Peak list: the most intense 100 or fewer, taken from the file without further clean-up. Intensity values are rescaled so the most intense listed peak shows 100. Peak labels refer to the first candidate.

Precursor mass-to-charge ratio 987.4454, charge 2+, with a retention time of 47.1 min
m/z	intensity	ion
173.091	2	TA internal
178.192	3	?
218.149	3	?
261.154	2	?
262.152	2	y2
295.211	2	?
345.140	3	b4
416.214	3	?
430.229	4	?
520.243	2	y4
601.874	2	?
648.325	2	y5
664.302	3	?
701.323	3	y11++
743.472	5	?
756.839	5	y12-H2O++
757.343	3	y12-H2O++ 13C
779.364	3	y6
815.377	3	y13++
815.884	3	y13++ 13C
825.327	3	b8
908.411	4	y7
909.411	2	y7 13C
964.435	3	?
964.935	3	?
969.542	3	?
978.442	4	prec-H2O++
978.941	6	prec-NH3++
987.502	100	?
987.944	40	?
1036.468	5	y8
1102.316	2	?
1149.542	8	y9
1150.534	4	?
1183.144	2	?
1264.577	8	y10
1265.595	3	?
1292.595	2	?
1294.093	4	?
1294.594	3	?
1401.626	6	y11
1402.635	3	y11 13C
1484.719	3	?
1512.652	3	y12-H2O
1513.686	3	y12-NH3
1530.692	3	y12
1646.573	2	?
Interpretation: GTADVT[Formyl]HDLQEMKEESR - 90%
Molecular formula: C79H128N24O33S; Calculated monoisotopic mass: 1972.8796 Da; Share of listed intensity explained: 31%; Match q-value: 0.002; Source protein: Solute carrier family 2, facilitated glucose transporter member 1 (SLC2A1, P11166); Neutral mass: 1972.876 Da; Order not shown by the fragments: G1-D4, S16-R17

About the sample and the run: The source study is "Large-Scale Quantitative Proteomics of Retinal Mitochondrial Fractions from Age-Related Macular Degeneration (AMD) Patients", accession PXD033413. The specimen is from Homo sapiens. Sample conditions: material: retinal pigment epithelium, organelle-enriched fraction; clinical group: early AMD (Minnesota Grading System stage 2). Enzymatic digestion was performed using trypsin. The mass spectrometer used for acquisition was Orbitrap Fusion Lumos.